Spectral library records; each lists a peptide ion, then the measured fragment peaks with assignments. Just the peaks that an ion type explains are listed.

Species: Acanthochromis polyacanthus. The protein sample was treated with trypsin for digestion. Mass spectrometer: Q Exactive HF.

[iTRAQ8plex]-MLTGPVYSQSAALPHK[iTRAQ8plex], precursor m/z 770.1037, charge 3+
101.0715 14 immonium Q
110.0716 36 immonium H
136.0757 79 immonium Y
169.1334 12 internal-PV-CO
197.1280 6 internal-PV
198.0872 8 internal-SQ-H2O
207.1241 8 internal-PH-CO
216.0976 16 internal-SQ
230.1144 5 internal-SAA
235.1192 18 internal-PH
251.1021 5 internal-YS
294.6909 14 y2++
305.2094 31 cleaved tag
343.2185 11 y3++
436.2512 32 b1
451.3150 79 y1
549.3337 21 b2
588.3743 24 y2
632.3673 8 b3-H2O
650.3860 17 b3
685.4289 100 y3
707.4052 30 b4
798.5093 8 y4
869.5378 8 y5
875.5301 7 a6
903.5236 53 b6
1027.6166 9 y7
1066.5872 23 b7
1153.6147 10 b8
Certainty: 99%

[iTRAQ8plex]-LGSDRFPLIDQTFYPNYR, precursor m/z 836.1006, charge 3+
101.0716 19 immonium Q
136.0757 36 immonium Y
158.0928 9 y1-NH3
175.1190 71 y1
305.2103 30 cleaved tag
321.1549 10 y2-NH3
338.1819 100 y2
390.3004 9 a1
418.2941 64 b1
532.2488 17 y4-NH3
549.2771 30 y4
677.3701 9 b4
712.3408 14 y5
816.4427 11 b5-NH3
859.4089 13 y6
960.4545 13 y7
963.5140 12 b6-NH3
1088.5101 23 y8
1203.5363 12 y9
Certainty: 99%

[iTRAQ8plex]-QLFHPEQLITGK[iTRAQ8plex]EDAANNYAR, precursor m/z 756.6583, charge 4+
101.0710 4 immonium Q
110.0715 100 immonium H
136.0752 4 immonium Y
175.1190 18 y1
199.1076 15 internal-PE-CO
214.1542 2 internal-QL-CO
227.1021 20 internal-PE
229.1288 2 y2-NH3
235.1181 6 internal-HP
242.1491 2 internal-QL
246.1561 4 y2
257.1385 5 internal-FH-CO
258.1080 2 internal-EQ
285.1325 2 internal-FH
305.2094 7 cleaved tag
355.1609 32 internal-PEQ
405.2717 4 a1
409.2177 4 y3
433.2687 33 b1
468.2447 13 internal-PEQL
518.3546 5 a2
523.2614 17 y4
546.3528 30 b2
581.3257 2 internal-PEQLI
592.8134 2 b7++
620.2765 2 y5-NH3
637.3012 4 y5
649.3563 2 b8++
665.4285 13 a3
693.4197 51 b3
708.3390 5 y6
779.3768 15 y7
802.4843 15 a4
807.4128 2 y12++
830.4791 29 b4
894.4031 5 y8
1023.4534 7 y9
Certainty: 99%